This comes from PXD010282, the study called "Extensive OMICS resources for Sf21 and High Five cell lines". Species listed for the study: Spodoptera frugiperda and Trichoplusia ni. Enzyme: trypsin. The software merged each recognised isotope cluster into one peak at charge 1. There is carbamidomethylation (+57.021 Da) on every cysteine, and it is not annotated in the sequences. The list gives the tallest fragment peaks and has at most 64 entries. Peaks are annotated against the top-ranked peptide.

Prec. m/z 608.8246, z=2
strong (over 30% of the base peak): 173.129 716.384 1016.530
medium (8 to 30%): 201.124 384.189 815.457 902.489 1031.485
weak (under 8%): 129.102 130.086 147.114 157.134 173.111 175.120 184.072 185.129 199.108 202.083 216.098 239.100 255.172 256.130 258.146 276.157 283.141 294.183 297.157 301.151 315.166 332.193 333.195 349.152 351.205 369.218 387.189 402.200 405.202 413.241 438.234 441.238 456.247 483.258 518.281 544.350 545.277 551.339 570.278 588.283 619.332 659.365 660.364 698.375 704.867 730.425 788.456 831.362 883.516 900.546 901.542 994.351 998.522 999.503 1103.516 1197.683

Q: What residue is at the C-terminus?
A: Lysine (K)

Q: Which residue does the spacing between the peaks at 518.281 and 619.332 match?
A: The spacing of 101.051 matches threonine (T), whose residue mass is 101.048.

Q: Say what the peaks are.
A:
147.114  y1 +K
276.157  y2 +E
405.202  y3 +E
518.281  y4 +L
619.332  y5 +T
716.384  y6 +P
815.457  y7 +V
902.489  y8 +S
1016.530  y9 +N
201.124  b2 +SL
315.166  b3 +N
402.200  b4 +S
129.102  y1-H2O
130.086  y1-NH3
258.146  y2-H2O
387.189  y3-H2O
698.375  y6-H2O
998.522  y9-H2O
999.503  y9-NH3
297.157  b3-H2O
384.189  b4-H2O
483.258  b5-H2O
173.129  a2
184.072  NS-H2O internal
199.108  PT internal
202.083  NS internal
283.141  NSV-H2O internal
301.151  NSV internal
441.238  PTLE internal
570.278  PTLEE internal

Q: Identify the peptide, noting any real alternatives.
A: SLNSVPTLEEK, probability 0.99

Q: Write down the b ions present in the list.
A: b2, b3 and b4.